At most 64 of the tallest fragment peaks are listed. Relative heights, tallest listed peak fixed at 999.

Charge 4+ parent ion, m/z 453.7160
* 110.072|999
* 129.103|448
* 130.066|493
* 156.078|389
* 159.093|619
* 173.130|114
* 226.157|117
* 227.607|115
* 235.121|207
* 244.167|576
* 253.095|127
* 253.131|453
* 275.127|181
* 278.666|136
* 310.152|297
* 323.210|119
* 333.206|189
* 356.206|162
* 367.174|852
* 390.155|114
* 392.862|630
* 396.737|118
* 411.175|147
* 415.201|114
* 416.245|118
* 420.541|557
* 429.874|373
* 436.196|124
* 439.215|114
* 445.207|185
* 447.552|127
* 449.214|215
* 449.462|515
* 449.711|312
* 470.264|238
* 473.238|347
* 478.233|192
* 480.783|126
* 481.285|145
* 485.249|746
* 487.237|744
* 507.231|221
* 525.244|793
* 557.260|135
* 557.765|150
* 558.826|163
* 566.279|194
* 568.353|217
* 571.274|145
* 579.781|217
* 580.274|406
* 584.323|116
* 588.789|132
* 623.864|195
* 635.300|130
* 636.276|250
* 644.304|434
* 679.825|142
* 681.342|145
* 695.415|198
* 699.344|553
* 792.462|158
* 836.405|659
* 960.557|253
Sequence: ARQEVDHHWQASGGPH, 99%
Molecular formula: C77H110N28O24
Calculated monoisotopic mass: 1810.8248 Da
Explained intensity: 62%
Species: Homo sapiens
Neutral mass: 1810.835 Da
Peak identities: 110.07 (immonium H), 156.08 (y1), 159.09 (immonium W), 227.61 (y5(2+)), 235.12 (y2-H2O), 253.10 (int(DH)), 253.13 (y2), 275.13 (int(HH)), 310.15 (y3), 356.21 (b3), 367.17 (y4), 390.16 (int(DHH)), 429.87 (b10(3+)), 436.20 (y5-H2O), 449.21 (precursor-H2O(4+)), 449.46 (precursor-NH3(4+)), 449.71 (precursor-NH3(4+) iso1), 478.23 (b8-H2O(2+)), 485.25 (b4), 487.24 (b8(2+)), 507.23 (y6-H2O), 525.24 (y6), 557.26 (y10(2+)), 557.77 (y10(2+) iso1), 571.27 (b9-H2O(2+)), 580.27 (b9(2+)), 584.32 (b5), 636.28 (y7-NH3), 644.30 (b10(2+)), 679.83 (b11(2+)), 699.34 (b6), 836.41 (b7)

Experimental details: This sample is of Homo sapiens origin. Which fragmentation method? HCD.